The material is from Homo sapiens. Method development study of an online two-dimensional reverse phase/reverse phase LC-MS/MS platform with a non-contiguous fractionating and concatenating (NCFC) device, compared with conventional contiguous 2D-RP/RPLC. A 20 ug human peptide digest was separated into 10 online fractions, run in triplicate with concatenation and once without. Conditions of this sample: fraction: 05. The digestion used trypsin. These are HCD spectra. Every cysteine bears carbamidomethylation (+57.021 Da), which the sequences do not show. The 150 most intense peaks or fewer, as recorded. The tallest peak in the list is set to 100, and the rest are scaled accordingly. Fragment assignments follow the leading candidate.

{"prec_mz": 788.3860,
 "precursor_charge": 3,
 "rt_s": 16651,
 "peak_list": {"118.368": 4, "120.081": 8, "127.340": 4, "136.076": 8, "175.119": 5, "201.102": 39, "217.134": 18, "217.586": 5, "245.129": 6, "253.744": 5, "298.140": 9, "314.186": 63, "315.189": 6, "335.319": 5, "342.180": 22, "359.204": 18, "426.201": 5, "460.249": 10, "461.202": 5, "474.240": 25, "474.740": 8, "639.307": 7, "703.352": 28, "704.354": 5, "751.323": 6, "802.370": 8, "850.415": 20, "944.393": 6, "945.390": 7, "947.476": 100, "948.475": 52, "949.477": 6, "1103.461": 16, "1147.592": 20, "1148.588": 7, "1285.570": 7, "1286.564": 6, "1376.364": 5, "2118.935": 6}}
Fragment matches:
947.476  y8
314.186  a2
948.475  y8 isotope
201.102  a1
703.352  y6
474.240  y8++
342.180  b2
1147.592  y10
850.415  y7
359.204  y3
1103.461  b9
460.249  y4
298.140  PAE internal
120.081  imm F
474.740  y8++ isotope
802.370  b6
136.076  imm Y
1285.570  b11-H2O
639.307  b5
1148.588  y10 isotope
1286.564  b11-H2O isotope
245.129  y2-NH3
949.477  y8 2nd isotope
315.189  a2 isotope
461.202  PAEY internal
704.354  y6 isotope
175.119  y1
Shortlist:
* (+42.01)-WLPAEYEDGLSLPFGWTPSR (prob. 99%)
Modifications: acetylation on the N-terminus
Calculated monoisotopic mass: 2362.1270 Da
Precursor error: +3.9 ppm
Source protein: Eosinophil peroxidase (EPX, P11678)
Protein positions: 170-189
Residues the ladder does not order: W1-L2, P3-E5, E7-G9, S11-L12, G15-W16, P18-S19